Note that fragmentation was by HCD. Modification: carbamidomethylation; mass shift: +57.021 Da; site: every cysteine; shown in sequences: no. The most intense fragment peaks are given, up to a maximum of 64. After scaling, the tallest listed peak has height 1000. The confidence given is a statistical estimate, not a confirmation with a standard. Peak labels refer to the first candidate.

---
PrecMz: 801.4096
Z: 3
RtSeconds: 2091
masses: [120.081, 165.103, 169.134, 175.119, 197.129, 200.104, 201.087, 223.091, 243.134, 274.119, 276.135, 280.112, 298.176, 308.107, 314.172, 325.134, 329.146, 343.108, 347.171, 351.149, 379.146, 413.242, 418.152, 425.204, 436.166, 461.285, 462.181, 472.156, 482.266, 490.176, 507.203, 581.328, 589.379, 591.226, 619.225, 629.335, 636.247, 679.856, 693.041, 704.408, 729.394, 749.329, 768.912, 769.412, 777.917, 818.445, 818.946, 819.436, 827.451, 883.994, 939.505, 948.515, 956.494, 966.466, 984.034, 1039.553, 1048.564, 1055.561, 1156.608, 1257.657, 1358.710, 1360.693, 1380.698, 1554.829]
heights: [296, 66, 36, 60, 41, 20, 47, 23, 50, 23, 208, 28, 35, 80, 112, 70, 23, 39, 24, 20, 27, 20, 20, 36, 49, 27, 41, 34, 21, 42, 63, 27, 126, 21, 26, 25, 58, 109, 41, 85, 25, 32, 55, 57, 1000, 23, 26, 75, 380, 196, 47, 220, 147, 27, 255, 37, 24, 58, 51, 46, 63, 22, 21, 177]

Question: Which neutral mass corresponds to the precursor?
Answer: First m/z − 1.00728, then × 3: 2401.207 Da.

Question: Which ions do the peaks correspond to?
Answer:
175.119 → y1+ +R
461.285 → y4+ +GTK
589.379 → y5+ +K
704.408 → y6+ +D
819.436 → y7+ +D
956.494 → y8+ +H
1055.561 → y9+ +V
1156.608 → y10+ +T
1257.657 → y11+ +T
629.335 → y11++
1358.710 → y12+ +T
679.856 → y12++
729.394 → y13++ +V
1554.829 → y14+ +P
777.917 → y14++
827.451 → y15++ +V
883.994 → y16++ +I
948.515 → y17++ +E
984.034 → y18++ +A
308.107 → b2+ +CF
436.166 → b3+ +Q
507.203 → b4+ +A
636.247 → b5+ +E
749.329 → b6+ +I
768.912 → y14-H2O++
818.445 → y15-H2O++
818.946 → y15-NH3++
939.505 → y17-H2O++
1039.553 → y19-NH3++
418.152 → b3-H2O+
490.176 → b4-NH3+
619.225 → b5-NH3+
280.112 → a2+
169.134 → int(VP-CO)
197.129 → int(VP)
200.104 → int(QA)
201.087 → int(AE)
243.134 → int(EI)
276.135 → int(FQ)
298.176 → int(PVT)
314.172 → int(AEI)
329.146 → int(QAE)
347.171 → int(FQA)
413.242 → int(AEIV)
120.081 → Imm-F
769.412 → y14-H2O++ isotope

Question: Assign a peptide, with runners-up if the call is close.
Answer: CFQAEIVPVTTTVHDDKGTKR
Assignment confidence: 0.99
Other candidates: none

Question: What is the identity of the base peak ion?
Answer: The peak at m/z 777.917 is assigned to y14++, which represents the last 14 residues (PVTTTVHDDKGTKR), charge 2+.

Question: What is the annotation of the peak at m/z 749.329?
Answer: The annotation at m/z 749.329 is b6+, which stands for the first 6 residues (CFQAEI), charge 1+.

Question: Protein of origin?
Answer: 3-ketoacyl-CoA thiolase, peroxisomal (ACAA1, P09110), residues 218 to 238.